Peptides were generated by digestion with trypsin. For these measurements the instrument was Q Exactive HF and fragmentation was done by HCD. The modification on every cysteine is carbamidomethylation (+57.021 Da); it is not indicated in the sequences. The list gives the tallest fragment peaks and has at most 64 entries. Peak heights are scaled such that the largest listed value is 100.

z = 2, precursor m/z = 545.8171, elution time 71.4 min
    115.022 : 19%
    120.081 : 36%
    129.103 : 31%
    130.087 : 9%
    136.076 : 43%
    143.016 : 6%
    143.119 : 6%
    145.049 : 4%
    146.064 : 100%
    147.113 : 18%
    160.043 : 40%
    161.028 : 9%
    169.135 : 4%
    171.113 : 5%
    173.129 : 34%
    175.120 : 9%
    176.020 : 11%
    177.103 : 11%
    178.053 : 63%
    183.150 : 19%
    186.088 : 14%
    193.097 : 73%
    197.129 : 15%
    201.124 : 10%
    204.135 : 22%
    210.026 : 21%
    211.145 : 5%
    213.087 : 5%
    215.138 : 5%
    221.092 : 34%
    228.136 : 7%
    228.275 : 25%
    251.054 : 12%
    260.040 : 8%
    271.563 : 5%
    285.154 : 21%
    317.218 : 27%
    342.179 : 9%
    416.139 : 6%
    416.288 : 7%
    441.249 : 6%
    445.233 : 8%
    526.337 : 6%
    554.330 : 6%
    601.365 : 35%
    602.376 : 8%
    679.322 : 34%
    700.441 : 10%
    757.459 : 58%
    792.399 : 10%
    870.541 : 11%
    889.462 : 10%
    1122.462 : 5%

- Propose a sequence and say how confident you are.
  GYLGVGQVIGK
Match confidence: very strong, 99%

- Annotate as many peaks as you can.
  129.103: y1-H2O; 130.087: y1-NH3; 136.076: Y immonium; 147.113: y1; 193.097: a2; 204.135: y2; 221.092: b2; 285.154: int VGQ; 317.218: y3; 342.179: int GVGQ; 416.288: y4; 601.365: y6; 700.441: y7; 757.459: y8; 870.541: y9

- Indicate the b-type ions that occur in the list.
  b2.

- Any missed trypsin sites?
  Zero.

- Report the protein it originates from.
  Apolipophorins (LOC112453878, A0A6J1PMU0, Temnothorax curvispinosus), residues 417 to 427; it is shared, with other genes numbering 1.